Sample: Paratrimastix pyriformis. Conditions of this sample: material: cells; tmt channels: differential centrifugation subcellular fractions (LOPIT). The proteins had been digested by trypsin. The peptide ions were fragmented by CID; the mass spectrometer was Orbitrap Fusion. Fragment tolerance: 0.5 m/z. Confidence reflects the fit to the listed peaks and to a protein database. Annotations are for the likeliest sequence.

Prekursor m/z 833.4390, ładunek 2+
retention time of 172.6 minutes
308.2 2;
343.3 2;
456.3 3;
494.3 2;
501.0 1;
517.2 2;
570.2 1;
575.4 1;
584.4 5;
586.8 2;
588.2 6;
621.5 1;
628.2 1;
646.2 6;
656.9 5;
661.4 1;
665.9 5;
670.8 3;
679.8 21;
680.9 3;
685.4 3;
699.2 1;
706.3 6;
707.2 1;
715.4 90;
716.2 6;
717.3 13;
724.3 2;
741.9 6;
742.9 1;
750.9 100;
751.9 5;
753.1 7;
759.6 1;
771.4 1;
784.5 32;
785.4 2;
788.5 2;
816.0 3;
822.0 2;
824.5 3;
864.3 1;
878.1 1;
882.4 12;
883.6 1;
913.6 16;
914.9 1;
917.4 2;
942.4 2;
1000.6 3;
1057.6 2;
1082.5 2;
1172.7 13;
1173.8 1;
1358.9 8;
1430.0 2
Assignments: [(494.3, "y4"), (882.4, "y8"), (456.3, "b2 +(+229.16)-LL"), (584.4, "b3 +Q"), (685.4, "b4 +T"), (784.5, "b5 +V"), (913.6, "b6 +E"), (1000.6, "b7 +S"), (1057.6, "b8 +G"), (1172.7, "b9 +D"), (1358.9, "b10 +W"), (824.5, "p-H2O 2+"), (785.4, "b5 isotope"), (1173.8, "b9 isotope")]
Sequence: (+229.16)-LLQTVESGDWAAF, 0.99
PTMs: a TMT 6/10/11-plex tag on the N-terminus
Formula: C74[13C]4H117N16[15N]O23
Theoretical neutral mass: 1664.8613 Da
Precursor error: +1.3 ppm
Share of listed intensity explained: 24%
Backbone bonds with an ion: 9 of 12
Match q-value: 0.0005
From protein: Sec16 Sec23-binding domain-containing protein (PAPYR_5208, A0ABQ8ULS4)
Species: Paratrimastix pyriformis
Precursor neutral mass: 1664.863 Da
Specificity: one end was not made by the enzyme
Residues whose order the peaks leave open: L1-L2, A11-F13